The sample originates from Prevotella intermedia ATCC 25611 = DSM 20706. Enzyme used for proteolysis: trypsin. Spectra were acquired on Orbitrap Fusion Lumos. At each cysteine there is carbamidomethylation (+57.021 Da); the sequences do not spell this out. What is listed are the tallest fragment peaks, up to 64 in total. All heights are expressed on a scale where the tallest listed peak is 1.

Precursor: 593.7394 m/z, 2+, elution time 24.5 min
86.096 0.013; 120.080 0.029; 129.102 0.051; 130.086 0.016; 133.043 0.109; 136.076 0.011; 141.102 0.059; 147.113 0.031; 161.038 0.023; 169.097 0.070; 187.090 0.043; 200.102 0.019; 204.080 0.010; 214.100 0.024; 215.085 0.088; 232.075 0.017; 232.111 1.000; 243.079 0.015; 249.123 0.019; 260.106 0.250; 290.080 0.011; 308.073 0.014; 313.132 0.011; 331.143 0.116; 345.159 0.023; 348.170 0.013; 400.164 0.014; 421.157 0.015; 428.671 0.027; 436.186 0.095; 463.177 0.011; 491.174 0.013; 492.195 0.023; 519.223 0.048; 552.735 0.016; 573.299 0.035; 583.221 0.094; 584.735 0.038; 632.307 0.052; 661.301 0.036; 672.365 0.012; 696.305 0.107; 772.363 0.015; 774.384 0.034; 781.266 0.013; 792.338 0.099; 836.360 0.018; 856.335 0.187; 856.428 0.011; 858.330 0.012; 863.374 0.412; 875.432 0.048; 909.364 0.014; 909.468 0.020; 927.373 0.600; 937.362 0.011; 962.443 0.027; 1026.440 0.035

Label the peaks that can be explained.
y(1) 147.113
y(3) 436.186
y(4) 583.221
y(5) 696.305
y(6) 856.335
y(6)^2 428.671
y(7) 927.373
y(8) 1026.440
b(2) 260.106
b(3) 331.143
b(4) 491.174
y(1)-18 129.102
y(1)-17 130.086
y(4)-64 519.223
y(5)-64 632.307
y(6)-64 792.338
y(7)-64 863.374
y(7)-18 909.364
y(8)-64 962.443
b(3)-18 313.132
a(1) 133.043
a(2) 232.111
a(4) 463.177
prec-18^2 584.735
int. AC-28 204.080
int. AC 232.075
int. CE 290.080
int. M[+15.9949]C 308.073
int. ACL 345.159
int. CLM[+15.9949] 421.157
int. ACLM[+15.9949] 492.195
imm L/I 86.096

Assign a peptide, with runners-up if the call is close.
CVACLM[+15.9949]CEK (99%)
Looks chimeric with: AGAITINSNNGR [z=2] - b(3) 200.102, y(6) 661.301, y(7) 774.384, y(8) 875.432